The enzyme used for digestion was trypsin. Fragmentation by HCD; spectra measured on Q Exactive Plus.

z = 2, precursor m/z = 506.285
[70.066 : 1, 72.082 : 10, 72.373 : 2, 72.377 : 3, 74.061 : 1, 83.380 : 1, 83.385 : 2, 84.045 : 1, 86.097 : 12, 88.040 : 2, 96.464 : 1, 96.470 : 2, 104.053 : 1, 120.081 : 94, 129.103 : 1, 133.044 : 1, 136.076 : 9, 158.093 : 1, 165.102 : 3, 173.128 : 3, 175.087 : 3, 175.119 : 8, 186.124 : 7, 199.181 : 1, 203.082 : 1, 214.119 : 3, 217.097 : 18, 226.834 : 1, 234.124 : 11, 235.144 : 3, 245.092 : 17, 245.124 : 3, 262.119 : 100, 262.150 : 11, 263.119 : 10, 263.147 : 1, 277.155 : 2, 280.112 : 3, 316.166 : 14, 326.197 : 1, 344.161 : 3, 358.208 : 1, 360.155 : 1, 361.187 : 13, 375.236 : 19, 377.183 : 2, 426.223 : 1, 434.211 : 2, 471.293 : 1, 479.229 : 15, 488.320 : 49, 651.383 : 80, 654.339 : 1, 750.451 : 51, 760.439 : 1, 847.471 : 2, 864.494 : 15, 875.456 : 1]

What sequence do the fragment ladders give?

The 2+ precursor ion, m/z 506.285, has neutral mass 1010.555 Da.

y series | from C-terminus | start H2O + H+ (19.018):
y1 175.119: +156.101 = R
y2 262.150: +87.031 = S
y3 375.236: +113.086 = L/I
y4 488.320: +113.084 = L/I
y5 651.383: +163.063 = Y
y6 750.451: +99.068 = V
y7 864.494: +114.043 = N
Step from the last y ion to MH+: 147.07 = F

Start at 1.007 (a proton) and follow the b series from the N-terminus:
b2 262.119: +261.112 = a gap that fits F + N (order open)
b3 361.187: +99.068 = V

Assigned peptide FNVYLISR, theoretical mass 1010.555 Da. Telling L from I takes more than these masses.

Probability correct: 99%
Annotated peaks:
m/z 72.082: immonium V
m/z 86.097: immonium L/I
m/z 120.081: immonium F
m/z 136.076: immonium Y
m/z 158.093: y1-NH3
m/z 175.119: y1
m/z 186.124: int NV-CO
m/z 214.119: int NV
m/z 234.124: a2
m/z 245.092: b2-NH3
m/z 245.124: y2-NH3
m/z 262.119: b2
m/z 262.150: y2
m/z 277.155: int YL
m/z 326.197: y5 2+
m/z 344.161: b3-NH3
m/z 358.208: y3-NH3
m/z 361.187: b3
m/z 375.236: y3
m/z 377.183: int NVY
m/z 471.293: y4-NH3
m/z 488.320: y4
m/z 651.383: y5
m/z 750.451: y6
m/z 847.471: y7-NH3
m/z 864.494: y7